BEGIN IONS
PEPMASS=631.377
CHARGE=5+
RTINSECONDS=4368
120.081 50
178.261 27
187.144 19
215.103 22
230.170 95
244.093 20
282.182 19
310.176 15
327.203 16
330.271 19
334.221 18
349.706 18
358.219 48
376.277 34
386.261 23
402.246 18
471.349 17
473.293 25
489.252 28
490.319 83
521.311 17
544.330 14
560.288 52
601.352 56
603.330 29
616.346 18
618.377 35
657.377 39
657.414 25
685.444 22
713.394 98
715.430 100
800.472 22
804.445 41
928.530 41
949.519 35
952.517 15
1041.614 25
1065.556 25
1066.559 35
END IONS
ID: (ac)-ATLK(tmt)DQLIVNLLK(tmt)EEQTPQNK(tmt) (fairly confident)
Modified residues: acetylation on the N-terminus, a TMT 6/10/11-plex tag on K4, a TMT 6/10/11-plex tag on K13 and a TMT 6/10/11-plex tag on K21; Formula: C132[13C]12H245N32[15N]3O42; Calculated monoisotopic mass: 3151.8425 Da; Explained intensity: 54%; Residues the ladder does not order: A1-T2, L3-K4, I8-T17
Peak annotations:
y1: 376.277
y2: 490.319
y3: 618.377
y4: 715.430
y4^2+: 358.219
b2: 215.103
b4: 685.444
b5: 800.472
b6: 928.530
b7: 1041.614
b7^2+: 521.311
y2-NH3: 473.293
y3-NH3: 601.352
y4-NH3^2+: 349.706
b3-H2O: 310.176
b4-H2O^2+: 334.221
internal DQ: 244.093
internal IVN: 327.203
internal LK(tmt): 471.349
cleaved tag: 230.170

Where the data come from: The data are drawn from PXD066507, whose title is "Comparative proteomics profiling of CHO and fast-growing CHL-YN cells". Species sampled: Cricetulus griseus. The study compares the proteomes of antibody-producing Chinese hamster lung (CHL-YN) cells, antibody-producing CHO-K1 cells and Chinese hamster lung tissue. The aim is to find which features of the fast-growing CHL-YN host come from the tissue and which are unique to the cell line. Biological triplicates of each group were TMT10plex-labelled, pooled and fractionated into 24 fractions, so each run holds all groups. Enzymatic digestion was performed using trypsin. Data were collected with HCD fragmentation on Orbitrap Fusion Lumos.